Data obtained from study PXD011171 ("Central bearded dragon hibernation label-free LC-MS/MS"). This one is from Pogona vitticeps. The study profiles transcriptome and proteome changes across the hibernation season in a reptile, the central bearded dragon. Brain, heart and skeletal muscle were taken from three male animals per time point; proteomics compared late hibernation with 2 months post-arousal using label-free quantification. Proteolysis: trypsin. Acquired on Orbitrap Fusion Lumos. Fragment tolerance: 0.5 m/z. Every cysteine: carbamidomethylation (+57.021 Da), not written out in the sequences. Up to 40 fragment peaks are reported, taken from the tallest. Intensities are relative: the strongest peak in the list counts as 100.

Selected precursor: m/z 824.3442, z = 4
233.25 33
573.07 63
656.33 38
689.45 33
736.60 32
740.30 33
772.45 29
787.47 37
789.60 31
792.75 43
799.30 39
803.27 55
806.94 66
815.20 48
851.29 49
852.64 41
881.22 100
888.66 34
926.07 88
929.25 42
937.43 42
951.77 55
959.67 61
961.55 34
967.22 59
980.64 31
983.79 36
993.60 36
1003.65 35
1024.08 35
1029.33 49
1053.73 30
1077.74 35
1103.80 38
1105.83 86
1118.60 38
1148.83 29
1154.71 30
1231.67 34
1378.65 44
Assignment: KEERPYCNICEVFGHWTTSCNDDETF
How sure: 90%
Competing matches: none in contention
Elemental formula: C140H200N38O49S3
Error: -0.4 ppm
Source protein: CAP-Gly domain-containing linker protein 1 isoform X1 (CLIP1, A0ABM5F1S2)
Location: 2182-2207
Protein's organism: Pogona vitticeps
Neutral mass: 3293.348 Da
Order not fixed by the main ion series: K1-Y6, C7-W16, N21-D23, E24-F26
Peak labels: b23 3+ = 967.22 | b6 = 803.27 | b20 3+ = 852.64 | b19 3+ = 799.30 | b17 2+ = 1103.80 | y6 = 740.30 | b17 3+ = 736.60 | b16 2+ = 1053.73 | b18 2+ = 1154.71